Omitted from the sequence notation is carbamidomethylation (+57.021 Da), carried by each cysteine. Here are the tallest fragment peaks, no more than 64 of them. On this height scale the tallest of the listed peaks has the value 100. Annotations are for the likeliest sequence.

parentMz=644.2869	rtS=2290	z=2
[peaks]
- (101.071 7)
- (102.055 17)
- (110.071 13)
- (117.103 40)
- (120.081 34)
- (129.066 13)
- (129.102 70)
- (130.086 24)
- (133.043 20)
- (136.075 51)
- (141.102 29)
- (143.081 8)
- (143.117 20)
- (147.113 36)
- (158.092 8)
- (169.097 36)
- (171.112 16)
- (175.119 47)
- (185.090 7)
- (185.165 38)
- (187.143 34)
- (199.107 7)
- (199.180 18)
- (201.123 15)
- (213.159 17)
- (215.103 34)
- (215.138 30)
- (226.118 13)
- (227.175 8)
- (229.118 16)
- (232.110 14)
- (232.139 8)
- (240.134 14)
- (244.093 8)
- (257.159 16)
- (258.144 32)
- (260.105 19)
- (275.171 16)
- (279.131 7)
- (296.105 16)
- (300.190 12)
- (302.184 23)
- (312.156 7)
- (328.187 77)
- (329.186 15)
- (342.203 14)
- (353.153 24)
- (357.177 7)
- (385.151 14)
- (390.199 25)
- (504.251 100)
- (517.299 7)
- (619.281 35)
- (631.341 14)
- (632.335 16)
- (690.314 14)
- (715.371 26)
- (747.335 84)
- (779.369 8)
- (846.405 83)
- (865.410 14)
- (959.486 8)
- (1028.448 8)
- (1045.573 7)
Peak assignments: 147.113 y1 +K, 275.171 y2 +Q, 390.199 y3 +D, 865.410 y7, 260.105 b2 +VC, 129.102 y1-H2O, 130.086 y1-NH3, 257.159 y2-H2O, 258.144 y2-NH3, 232.110 a2, 101.071 Q immonium, 120.081 F immonium, 133.043 C(cam) immonium, 136.075 Y immonium
Peptide: VCYDFNVDQK
Conf.: 99%
PTMs: only the fixed ones
Precursor mass error: -0.7 ppm
Share of listed intensity explained: 25%
Backbone bonds with an ion: 5 of 9
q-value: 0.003
Source protein: p-aminobenzoic acid synthase (PTTT1_LOCUS668, A0A8J9WYB4)
Protein positions: 308-317
Observed mass: 1286.559 Da
Order not shown by the fragments: V1-C2, D4-V7
Further peaks fit a co-eluting peptide: VDLIVGADGANSR (2+, m/z 643.84): 175.119 y1, 215.103 b2, 328.187 b3, 504.251 y5, 619.281 y6, 690.314 y7, 747.335 y8, 846.405 y9, 959.486 y10

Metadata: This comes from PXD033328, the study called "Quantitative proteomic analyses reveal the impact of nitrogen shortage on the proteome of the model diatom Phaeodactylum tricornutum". The sample was taken from Phaeodactylum tricornutum. Sample details: strain: Pt1 CCMP2561; material: cells; time: 7 days. Protein digestion was performed with trypsin. Acquired on Q Exactive HF with HCD.